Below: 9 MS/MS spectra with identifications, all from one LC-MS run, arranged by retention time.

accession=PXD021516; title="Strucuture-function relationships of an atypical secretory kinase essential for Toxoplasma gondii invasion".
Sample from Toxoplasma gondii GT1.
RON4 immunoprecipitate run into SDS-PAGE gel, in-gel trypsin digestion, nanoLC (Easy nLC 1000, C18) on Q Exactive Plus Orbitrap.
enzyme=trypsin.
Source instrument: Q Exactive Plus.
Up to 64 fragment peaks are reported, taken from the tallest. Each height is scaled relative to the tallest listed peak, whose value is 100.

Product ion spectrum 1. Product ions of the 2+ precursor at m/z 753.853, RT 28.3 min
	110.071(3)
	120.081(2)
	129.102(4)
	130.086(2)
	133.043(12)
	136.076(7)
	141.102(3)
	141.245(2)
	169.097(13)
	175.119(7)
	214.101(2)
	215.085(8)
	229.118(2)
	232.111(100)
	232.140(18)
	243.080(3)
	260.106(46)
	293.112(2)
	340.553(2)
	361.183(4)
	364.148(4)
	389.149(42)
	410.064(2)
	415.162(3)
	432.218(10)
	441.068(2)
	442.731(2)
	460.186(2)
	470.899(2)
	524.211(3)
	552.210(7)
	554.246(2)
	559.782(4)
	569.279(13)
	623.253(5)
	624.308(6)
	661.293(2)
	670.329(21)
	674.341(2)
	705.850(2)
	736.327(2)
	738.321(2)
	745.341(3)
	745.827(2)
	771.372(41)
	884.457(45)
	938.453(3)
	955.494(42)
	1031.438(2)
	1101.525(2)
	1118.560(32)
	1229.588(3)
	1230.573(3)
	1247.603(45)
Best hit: C(cam)VEYALTTHAEGR
How sure: 99%
Source protein: subtilisin (TGGT1_204050, S7UVC6) | Organism: Toxoplasma gondii
Annotated peaks: imm(H) at 110.071, a1+ at 133.043, imm(Y) at 136.076, y1+ at 175.119, internal-VE at 229.118, a2+ at 232.111, y2+ at 232.140, b2+ at 260.106, internal-EY at 293.112, y3+ at 361.183, internal-EYA at 364.148, b3+ at 389.149, y4+ at 432.218, y8++ at 442.731, b4+ at 552.210, y10++ at 559.782, y5+ at 569.279, b5+ at 623.253, y11++ at 624.308, y6+ at 670.329, b6+ at 736.327, p-NH3++ at 745.341, y7+ at 771.372, y8+ at 884.457, y9+ at 955.494, y10-NH3+ at 1101.525, y10+ at 1118.560, y11-H2O+ at 1229.588, y11-NH3+ at 1230.573, y11+ at 1247.603

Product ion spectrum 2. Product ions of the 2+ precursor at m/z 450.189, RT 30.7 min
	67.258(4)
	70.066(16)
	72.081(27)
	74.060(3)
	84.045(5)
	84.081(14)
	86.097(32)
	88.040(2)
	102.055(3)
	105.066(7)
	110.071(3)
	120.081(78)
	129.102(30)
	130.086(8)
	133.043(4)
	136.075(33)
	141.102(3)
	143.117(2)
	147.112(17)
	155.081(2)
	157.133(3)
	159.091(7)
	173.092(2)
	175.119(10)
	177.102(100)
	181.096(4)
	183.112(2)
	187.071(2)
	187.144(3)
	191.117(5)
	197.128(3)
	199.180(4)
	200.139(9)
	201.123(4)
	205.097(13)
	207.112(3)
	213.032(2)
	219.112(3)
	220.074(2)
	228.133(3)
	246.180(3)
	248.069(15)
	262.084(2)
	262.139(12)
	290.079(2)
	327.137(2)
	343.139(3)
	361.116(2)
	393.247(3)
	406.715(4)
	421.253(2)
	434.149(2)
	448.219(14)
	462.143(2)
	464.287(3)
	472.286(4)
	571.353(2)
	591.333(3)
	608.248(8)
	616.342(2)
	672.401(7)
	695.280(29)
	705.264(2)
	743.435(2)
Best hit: GFSC(cam)WDK
How sure: 99%
Source protein: E1 ubiquitin-activating enzyme (TGGT1_290290, S7UQ93) | Organism: Toxoplasma gondii
Annotated peaks: imm(K-NH3) at 84.081, imm(D) at 88.040, imm(F) at 120.081, y1-H2O+ at 129.102, y1-NH3+ at 130.086, imm(C(cam)) at 133.043, y1+ at 147.112, imm(W) at 159.091, a2+ at 177.102, b2+ at 205.097, internal-SC(cam)-CO at 220.074, internal-SC(cam) at 248.069, y2+ at 262.139, b4-H2O+ at 434.149, y3+ at 448.219, internal-C(cam)WD at 462.143, y4+ at 608.248, y5+ at 695.280

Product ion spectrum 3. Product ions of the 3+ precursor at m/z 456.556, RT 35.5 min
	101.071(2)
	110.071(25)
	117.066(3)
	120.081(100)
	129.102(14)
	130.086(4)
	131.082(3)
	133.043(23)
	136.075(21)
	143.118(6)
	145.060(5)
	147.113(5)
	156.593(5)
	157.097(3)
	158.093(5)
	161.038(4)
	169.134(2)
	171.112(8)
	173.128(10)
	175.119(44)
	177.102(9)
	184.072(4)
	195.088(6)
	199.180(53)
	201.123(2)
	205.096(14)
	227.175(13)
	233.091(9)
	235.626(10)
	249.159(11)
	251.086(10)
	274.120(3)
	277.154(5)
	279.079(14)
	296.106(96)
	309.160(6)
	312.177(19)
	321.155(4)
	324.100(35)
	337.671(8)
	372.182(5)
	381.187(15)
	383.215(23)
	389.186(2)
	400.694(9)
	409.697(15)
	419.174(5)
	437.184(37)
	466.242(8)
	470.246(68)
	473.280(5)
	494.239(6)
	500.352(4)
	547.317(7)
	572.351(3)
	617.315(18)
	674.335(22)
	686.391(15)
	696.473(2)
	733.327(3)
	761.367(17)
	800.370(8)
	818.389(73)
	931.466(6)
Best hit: C(cam)YLIGSGFSAHR
How sure: 99%
Source protein: Micronemal protein 4 (MIC4, Q9XZH7) | Organism: Toxoplasma gondii
Annotated peaks: imm(H) at 110.071, internal-GS-CO at 117.066, imm(F) at 120.081, a1+ at 133.043, imm(Y) at 136.075, internal-IG-CO at 143.118, internal-GS at 145.060, y2++ at 156.593, y1-NH3+ at 158.093, internal-IG at 171.112, y1+ at 175.119, internal-GF-CO at 177.102, internal-LI-CO at 199.180, internal-GF at 205.096, internal-LI at 227.175, y4++ at 235.626, internal-YL-CO at 249.159, internal-YL at 277.154, a2+ at 296.106, y5++ at 309.160, y2+ at 312.177, b2+ at 324.100, y6++ at 337.671, y7-H2O++ at 372.182, y7++ at 381.187, y3+ at 383.215, y8-H2O++ at 400.694, y8++ at 409.697, b3-H2O+ at 419.174, b3+ at 437.184, y9++ at 466.242, y4+ at 470.246, y5+ at 617.315, y6+ at 674.335, b7-H2O+ at 733.327, y7+ at 761.367, y8+ at 818.389, y9+ at 931.466

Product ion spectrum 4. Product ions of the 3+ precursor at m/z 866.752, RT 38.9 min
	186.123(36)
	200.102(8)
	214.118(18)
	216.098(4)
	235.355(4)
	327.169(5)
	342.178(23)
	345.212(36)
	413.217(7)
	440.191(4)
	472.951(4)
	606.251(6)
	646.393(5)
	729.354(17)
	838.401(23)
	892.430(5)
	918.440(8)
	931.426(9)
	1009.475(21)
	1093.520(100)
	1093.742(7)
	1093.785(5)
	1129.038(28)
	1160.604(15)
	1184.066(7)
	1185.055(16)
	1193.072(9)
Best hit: NVQAPAGVADASQEAGDVVEERTER
How sure: 90%
Annotated peaks: a2+ at 186.123, internal-QA at 200.102, b2+ at 214.118, internal-SQ at 216.098, b3+ at 342.178, b4+ at 413.217, y15++ at 838.401, y17++ at 931.426, y19++ at 1009.475, y21++ at 1093.520, y22++ at 1129.038, y23-H2O++ at 1184.066, y23++ at 1193.072

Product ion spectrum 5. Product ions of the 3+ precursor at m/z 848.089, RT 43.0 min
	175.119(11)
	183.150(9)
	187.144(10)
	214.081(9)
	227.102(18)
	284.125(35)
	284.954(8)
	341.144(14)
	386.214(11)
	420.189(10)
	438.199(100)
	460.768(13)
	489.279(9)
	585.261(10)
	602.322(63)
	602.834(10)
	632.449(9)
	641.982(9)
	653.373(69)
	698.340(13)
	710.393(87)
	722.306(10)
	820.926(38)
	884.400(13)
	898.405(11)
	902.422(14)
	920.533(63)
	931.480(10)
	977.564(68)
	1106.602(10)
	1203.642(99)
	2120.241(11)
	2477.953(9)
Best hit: SGSVSGGALGEPGPADPEGPLGPGLGGPR
How sure: 90%
Source protein: Leucine rich repeat protein (TGGT1_313370, S7W864) | Organism: Toxoplasma gondii
Annotated peaks: y1+ at 175.119, b3-H2O+ at 214.081, internal-EP at 227.102, internal-GEP at 284.125, internal-GEPG at 341.144, y4+ at 386.214, internal-PGPAD at 438.199, y10++ at 460.768, y11++ at 489.279, b8-H2O+ at 585.261, y13++ at 602.322, y7+ at 653.373, b9-H2O+ at 698.340, y8+ at 710.393, y18++ at 820.926, b11-H2O+ at 884.400, b11+ at 902.422, y10+ at 920.533, y11+ at 977.564, y12+ at 1106.602, y13+ at 1203.642

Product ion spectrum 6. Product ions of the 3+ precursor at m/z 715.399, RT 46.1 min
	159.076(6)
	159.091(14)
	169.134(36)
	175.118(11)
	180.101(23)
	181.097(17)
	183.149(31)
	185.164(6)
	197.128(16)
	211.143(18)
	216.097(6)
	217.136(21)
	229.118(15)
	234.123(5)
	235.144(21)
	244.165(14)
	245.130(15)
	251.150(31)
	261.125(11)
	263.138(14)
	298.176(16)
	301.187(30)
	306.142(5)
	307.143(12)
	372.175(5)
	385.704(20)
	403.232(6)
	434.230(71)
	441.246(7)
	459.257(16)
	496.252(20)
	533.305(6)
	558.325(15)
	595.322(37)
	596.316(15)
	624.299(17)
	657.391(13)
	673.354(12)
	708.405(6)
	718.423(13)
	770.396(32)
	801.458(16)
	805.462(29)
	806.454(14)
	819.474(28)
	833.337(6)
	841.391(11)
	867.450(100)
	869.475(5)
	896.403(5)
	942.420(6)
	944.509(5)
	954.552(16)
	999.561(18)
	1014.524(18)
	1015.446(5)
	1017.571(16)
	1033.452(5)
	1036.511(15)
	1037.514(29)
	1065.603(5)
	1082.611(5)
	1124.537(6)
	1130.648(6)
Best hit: LHPLSVATPTLFPPAASEAPK
How sure: 90%
Source protein: Protein SEY1 homolog (TGGT1_314970, S7ULG7) | Organism: Toxoplasma gondii
Annotated peaks: y2+ at 244.165, b2+ at 251.150, y3-NH3+ at 298.176, y8++ at 385.704, y9++ at 434.230, internal-PTLF at 459.257, y7+ at 673.354, b7+ at 718.423, y8+ at 770.396, b8-H2O+ at 801.458, b8+ at 819.474, y9+ at 867.450, b10-H2O+ at 999.561, y10+ at 1014.524, b10+ at 1017.571, b11+ at 1130.648

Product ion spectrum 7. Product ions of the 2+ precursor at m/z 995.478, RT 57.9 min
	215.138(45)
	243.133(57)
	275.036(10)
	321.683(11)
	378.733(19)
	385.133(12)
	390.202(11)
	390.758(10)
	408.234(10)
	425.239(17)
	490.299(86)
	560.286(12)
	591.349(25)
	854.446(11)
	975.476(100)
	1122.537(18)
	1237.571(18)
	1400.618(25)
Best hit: ELLSFYDFPGDDTPFVK
How sure: 90%
Source protein: Elongation factor Tu (TGGT1_262380, A0A125YIN4) | Organism: Toxoplasma gondii
Annotated peaks: a2+ at 215.138, b2+ at 243.133, internal-PGDD at 385.133, b4-H2O+ at 425.239, y4+ at 490.299, y5+ at 591.349, y9+ at 975.476, y10+ at 1122.537, y11+ at 1237.571, y12+ at 1400.618

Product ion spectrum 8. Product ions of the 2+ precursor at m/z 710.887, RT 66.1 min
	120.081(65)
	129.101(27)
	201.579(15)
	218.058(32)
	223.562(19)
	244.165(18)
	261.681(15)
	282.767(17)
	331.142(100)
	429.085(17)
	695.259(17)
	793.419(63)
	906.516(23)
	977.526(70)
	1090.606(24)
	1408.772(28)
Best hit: C(cam)GILAILMSSLSR
How sure: 90%
Source protein: asparagine synthase (glutamine-hydrolyzing) (TGGT1_253430, A0A125YQ67) | Organism: Toxoplasma gondii
Annotated peaks: b2+ at 218.058, b3+ at 331.142, y7+ at 793.419

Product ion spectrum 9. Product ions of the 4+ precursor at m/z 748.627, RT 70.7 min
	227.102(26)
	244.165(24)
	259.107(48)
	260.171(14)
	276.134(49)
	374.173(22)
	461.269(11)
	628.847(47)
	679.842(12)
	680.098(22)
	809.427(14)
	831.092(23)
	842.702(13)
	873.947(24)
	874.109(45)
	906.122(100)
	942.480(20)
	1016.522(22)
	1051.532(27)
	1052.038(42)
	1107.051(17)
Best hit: FQPEFLQAFHEVFDSVRPVLC(cam)SNPK
How sure: 90%
Source protein: glutamate dehydrogenase (NADP(+)) (TGGT1_293180, S7VXB8) | Organism: Toxoplasma gondii
Annotated peaks: internal-PE at 227.102, y2+ at 244.165, b2-NH3+ at 259.107, b2+ at 276.134, internal-PEF at 374.173, y11++ at 628.847, y23++++ at 679.842, y23++++ iso1 at 680.098, y14++ at 809.427, y15++ at 873.947, y23+++ at 906.122, y16++ at 942.480, y18++ at 1051.532, y18++ iso1 at 1052.038, y19-NH3++ at 1107.051